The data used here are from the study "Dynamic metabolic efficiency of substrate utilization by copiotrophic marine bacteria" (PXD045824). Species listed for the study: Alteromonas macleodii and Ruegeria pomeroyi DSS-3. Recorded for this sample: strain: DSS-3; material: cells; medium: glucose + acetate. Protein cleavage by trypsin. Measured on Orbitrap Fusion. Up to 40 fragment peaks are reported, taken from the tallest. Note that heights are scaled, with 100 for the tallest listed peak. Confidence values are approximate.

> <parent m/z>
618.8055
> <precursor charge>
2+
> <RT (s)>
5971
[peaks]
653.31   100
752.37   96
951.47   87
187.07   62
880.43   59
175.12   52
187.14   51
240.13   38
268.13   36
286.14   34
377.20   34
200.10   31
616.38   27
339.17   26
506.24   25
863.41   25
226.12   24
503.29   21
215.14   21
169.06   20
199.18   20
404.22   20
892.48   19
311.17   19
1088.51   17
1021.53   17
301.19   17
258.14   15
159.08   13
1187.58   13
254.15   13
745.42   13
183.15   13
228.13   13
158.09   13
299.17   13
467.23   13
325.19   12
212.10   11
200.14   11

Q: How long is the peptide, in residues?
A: Its length is 11 residues.

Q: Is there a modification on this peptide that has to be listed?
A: No, nothing to report.

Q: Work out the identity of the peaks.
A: 158.09 y1-17; 159.08 a2; 169.06 b2-18; 175.12 y1; 187.07 b2; 200.10 int AQ; 200.14 int QV-28; 228.13 int QV; 258.14 a3; 268.13 b3-18; 286.14 b3; 299.17 int VAQ; 339.17 b4-18; 377.20 y3; 467.23 b5-18; 506.24 y4; 653.31 y5; 752.37 y6; 863.41 y7-17; 880.43 y7; 951.47 y8

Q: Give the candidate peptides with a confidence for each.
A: EGVAQVFEAMR (confidence 0.99)

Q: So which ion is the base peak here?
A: The peak at m/z 653.31 is assigned to y5, which represents the last 5 residues (FEAMR), charge 1+.

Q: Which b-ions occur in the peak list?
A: b2 and b3.

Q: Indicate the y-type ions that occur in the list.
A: y1, y3, y4, y5, y6, y7 and y8.

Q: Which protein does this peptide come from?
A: Methyltransferase, FkbM family (SPO2650, Q5LQ46, Ruegeria pomeroyi), residues 200 to 210.